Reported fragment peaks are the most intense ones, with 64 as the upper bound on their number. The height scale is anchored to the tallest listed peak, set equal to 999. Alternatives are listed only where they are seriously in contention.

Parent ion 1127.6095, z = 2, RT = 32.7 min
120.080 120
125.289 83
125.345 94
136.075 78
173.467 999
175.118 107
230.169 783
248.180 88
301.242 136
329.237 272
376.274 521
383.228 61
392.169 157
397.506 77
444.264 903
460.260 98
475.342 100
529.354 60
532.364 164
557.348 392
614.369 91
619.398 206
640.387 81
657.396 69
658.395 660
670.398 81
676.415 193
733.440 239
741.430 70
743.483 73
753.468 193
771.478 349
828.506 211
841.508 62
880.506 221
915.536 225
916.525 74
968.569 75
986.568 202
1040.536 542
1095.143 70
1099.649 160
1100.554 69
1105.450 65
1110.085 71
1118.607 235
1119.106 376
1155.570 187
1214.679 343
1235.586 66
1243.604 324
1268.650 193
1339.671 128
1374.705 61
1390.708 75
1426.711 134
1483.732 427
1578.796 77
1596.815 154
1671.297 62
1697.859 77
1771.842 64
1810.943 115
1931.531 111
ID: [+229.1629]-VDLTIGSALDC[+57.0215]FGGSGVK[+229.1629]
Conf.: 99%
Other candidates: none close
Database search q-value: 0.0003
Protein: 1-(5-phosphoribosyl)-5-[(5-phosphoribosylamino)methylideneamino] imidazole-4-carboxamide isomerase (CTHT_0024590, G0S5F2)
Position in protein: 233-250
Protein's organism: Chaetomium thermophilum
Fragment ions: y1 (376.274), y2 (475.342), y3 (532.364), y4 (619.398), y5 (676.415), y6 (733.440), y7 (880.506), y8 (1040.536), y9 (1155.570), y10 (1268.650), y11 (1339.671), y12 (1426.711), y13 (1483.732), y14 (1596.815), y15 (1697.859), y16 (1810.943), b1 (329.237), b2 (444.264), b3 (557.348), b4 (658.395), b5 (771.478), b6 (828.506), b7 (915.536), b8 (986.568), b9 (1099.649), b10 (1214.679), b11 (1374.705), b13 (1578.796), b4-H2O (640.387), b5-H2O (753.468), b8-H2O (968.569), a1 (301.242), a3 (529.354), a5 (743.483), parent-H2O^2 (1118.607), parent-NH3^2 (1119.106), imm F (120.080), cleaved tag (230.169)

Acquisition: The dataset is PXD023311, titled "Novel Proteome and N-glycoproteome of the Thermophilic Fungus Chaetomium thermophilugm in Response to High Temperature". Species sampled: Thermochaetoides thermophila. Sample conditions: strain: CGMCC 3.17990; material: mycelium; medium: CCM medium; time: 3 days growth; temperature: 30, 50 and 55 °C mixed in one TMT set; fraction: 12. Proteolysis: trypsin. The measurements used Q Exactive Plus as the mass spectrometer and HCD for fragmentation.